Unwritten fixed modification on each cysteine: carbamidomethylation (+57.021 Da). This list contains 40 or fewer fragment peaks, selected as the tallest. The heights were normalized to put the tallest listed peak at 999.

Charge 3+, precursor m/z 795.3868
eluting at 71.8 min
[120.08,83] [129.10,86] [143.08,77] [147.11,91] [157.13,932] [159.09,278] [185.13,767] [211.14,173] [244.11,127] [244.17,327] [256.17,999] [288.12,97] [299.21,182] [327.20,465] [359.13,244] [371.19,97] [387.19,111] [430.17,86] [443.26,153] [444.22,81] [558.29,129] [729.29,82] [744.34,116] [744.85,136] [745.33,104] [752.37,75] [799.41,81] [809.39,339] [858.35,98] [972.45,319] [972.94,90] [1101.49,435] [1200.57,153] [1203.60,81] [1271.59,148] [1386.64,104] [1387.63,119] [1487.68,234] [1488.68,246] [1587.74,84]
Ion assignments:
ion	m/z
y1 +K	147.11
y2 +P	244.17
y5 +AGA	443.26
y6 +D	558.29
y8 +GH	752.37
y9 +G	809.39
y10 +Y	972.45
y11 +E	1101.49
y12 +V	1200.57
y13 +A	1271.59
y14 +D	1386.64
y15 +T	1487.68
y15++	744.34
y19++	972.94
b2 +AI	185.13
b3 +A	256.17
b4 +A	327.20
y1-H2O	129.10
a2	157.13
a4	299.21
int(AA)	143.08
int(GW)	244.11
int(TDA)	288.12
int(DGW)	359.13
int(AALD)	371.19
int(VTDA)	387.19
int(GWVT)	444.22
imm W	159.09
y15++ 13C	744.85
y14 13C	1387.63
y15 13C	1488.68
First choice: AIAALDGWVTDAVEYGGHDAGAPK
Posterior probability: 99%
PTMs: none | Molecular formula: C106H158N28O35 | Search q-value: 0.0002 | Protein match: L-cysteine:1D-myo-inositol 2-amino-2-deoxy-alpha-D-glucopyranoside ligase (mshC, P9WJM9) | Taxon: Mycobacterium tuberculosis | Neutral mass: 2383.139 Da | Order taken from the database: A1-I2, D6-V9, G17-H18, A20-A22

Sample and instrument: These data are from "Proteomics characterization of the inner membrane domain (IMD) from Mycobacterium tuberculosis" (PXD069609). Taxon: Mycobacterium tuberculosis TBR27. Sample details: material: inner membrane domain fraction; medium: Middlebrook 7H9 with OADC. Protease for the digest: trypsin. The instrument used was Q Exactive.